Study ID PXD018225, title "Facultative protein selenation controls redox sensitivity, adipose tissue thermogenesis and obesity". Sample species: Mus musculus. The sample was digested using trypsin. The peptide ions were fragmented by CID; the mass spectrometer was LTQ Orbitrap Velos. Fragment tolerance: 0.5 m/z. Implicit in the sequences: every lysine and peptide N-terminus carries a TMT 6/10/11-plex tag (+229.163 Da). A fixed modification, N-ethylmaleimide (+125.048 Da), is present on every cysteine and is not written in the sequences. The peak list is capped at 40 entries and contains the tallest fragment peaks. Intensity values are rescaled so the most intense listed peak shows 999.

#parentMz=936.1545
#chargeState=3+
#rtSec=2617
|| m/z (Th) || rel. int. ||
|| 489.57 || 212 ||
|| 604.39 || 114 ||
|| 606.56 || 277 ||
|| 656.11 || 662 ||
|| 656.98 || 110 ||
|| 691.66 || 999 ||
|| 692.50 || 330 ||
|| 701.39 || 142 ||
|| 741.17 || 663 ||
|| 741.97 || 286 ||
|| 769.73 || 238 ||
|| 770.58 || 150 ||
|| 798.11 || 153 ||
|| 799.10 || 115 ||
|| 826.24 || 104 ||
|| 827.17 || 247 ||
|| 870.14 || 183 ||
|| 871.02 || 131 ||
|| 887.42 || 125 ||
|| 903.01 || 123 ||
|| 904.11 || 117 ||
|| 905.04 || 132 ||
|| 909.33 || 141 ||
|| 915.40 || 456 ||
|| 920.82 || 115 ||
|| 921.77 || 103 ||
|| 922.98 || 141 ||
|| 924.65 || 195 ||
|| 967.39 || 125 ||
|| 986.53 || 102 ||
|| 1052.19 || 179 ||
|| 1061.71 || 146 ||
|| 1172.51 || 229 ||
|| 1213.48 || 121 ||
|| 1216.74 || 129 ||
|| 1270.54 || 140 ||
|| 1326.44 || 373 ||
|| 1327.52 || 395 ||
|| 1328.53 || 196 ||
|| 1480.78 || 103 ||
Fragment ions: y2 +CK 604.39, y5 +M[Oxidation]DT 967.39, y10 1326.44, y15++ 915.40, b5++ 489.57, b7++ +AY 606.56, b8++ +V 656.11, b9++ +A 691.66, b10 +V 1480.78, b10++ 741.17, b11++ +G 769.73, b12++ +G 798.11, b14++ +GS 870.14, b15++ +T 920.82
Top candidate: KGAFDAYVAVGGGSTM[Oxidation]DTCK (99%)
Modified residues: oxidation on M16 | Molecular formula: C114[13C]12H199N26[15N]3O38S2 | Calculated monoisotopic mass: 2805.4286 Da | Precursor mass error: +4.7 ppm | Matched intensity: 52% | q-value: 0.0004 | Source protein: Hydroxyacid-oxoacid transhydrogenase, mitochondrial (Adhfe1, Q8R0N6) | Residues: 126-145 | Precursor neutral mass: 2805.442 Da